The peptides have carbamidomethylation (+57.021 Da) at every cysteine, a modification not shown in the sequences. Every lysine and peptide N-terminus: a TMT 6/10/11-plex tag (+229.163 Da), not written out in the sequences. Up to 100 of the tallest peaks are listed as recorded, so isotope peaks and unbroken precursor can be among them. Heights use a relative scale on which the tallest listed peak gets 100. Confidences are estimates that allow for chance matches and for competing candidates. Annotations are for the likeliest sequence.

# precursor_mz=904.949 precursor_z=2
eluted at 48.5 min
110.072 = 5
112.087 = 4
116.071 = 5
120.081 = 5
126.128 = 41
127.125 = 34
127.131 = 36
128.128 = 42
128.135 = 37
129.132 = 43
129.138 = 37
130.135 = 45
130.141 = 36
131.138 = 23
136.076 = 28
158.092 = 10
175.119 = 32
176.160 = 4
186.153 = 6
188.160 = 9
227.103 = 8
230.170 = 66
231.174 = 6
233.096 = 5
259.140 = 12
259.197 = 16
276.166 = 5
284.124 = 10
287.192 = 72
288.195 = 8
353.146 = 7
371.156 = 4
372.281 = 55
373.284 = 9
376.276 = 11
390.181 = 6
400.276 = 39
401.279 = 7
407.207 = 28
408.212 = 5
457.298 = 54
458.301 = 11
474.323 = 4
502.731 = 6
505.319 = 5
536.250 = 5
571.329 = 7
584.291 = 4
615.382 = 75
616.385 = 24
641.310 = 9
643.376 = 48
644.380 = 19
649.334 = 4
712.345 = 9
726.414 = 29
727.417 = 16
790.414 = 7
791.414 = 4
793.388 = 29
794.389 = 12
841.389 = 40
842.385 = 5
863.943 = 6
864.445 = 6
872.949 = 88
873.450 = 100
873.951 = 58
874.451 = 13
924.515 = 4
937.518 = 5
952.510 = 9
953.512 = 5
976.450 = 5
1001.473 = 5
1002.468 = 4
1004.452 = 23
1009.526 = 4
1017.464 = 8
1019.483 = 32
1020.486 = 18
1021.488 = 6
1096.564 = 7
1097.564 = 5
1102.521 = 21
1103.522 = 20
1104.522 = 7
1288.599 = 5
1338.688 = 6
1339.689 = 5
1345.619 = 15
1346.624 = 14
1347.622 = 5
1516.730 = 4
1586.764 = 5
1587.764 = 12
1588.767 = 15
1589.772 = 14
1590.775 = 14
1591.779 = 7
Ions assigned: 175.119 is y1, 276.166 is y2, 407.207 is y3, 536.250 is y4, 649.334 is y5, 793.388 is y7, 1019.483 is y9, 287.192 is b1, 400.276 is b2, 457.298 is b3, 643.376 is b4, 790.414 is b5, 158.092 is y1-NH3, 259.140 is y2-NH3, 390.181 is y3-NH3, 1001.473 is y9-H2O, 1102.521 is y10-CH4SO, 1288.599 is y11-CH4SO, 1345.619 is y12-CH4SO, 726.414 is b5-CH4SO, 952.510 is b7-CH4SO, 1009.526 is b8-CH4SO, 1096.564 is b9-CH4SO, 1338.688 is b11-CH4SO, 259.197 is a1, 372.281 is a2, 615.382 is a4, 872.949 is parent-CH4SO^2, 284.124 is int. PEG, 371.156 is int. PEGS, 112.087 is imm(R-NH3), 230.170 is tag ion, 126.128 is reporter, 127.125 is reporter, 127.131 is reporter, 128.128 is reporter, 128.135 is reporter, 129.132 is reporter, 129.138 is reporter, 130.135 is reporter, 130.141 is reporter, 131.138 is reporter, 231.174 is tag ion+i, 288.195 is b1+i, 373.284 is a2+i, 401.279 is b2+i, 408.212 is y3+i, 458.301 is b3+i, 616.385 is a4+i, 644.380 is b4+i, 727.417 is b5-CH4SO+i, 791.414 is b5+i, 794.389 is y7+i, 873.450 is parent-CH4SO^2+i, 873.951 is parent-CH4SO^2+2i, 874.451 is parent-CH4SO^2+3i, 953.512 is b7-CH4SO+i, 1002.468 is y9-H2O+i, 1020.486 is y9+i, 1021.488 is y9+2i, 1097.564 is b9-CH4SO+i, 1103.522 is y10-CH4SO+i, 1104.522 is y10-CH4SO+2i, 1339.689 is b11-CH4SO+i, 1346.624 is y12-CH4SO+i, 1347.622 is y12-CH4SO+2i
What it could be: {"GIGWM[Oxidation]PEGSIEMTR": 0.99}
Modified residues: oxidation on M5
Bonds covered: 11 of 13
Protein: Nebulin (Neb, A0A571BF58)
Residues: 4117-4130
Residues the ladder does not order: P6-E7, G8-S9

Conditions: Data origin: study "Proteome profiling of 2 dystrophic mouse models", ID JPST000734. Sampled organism(s): Mus musculus. Digestion: trypsin. Acquisition: HCD on Q Exactive.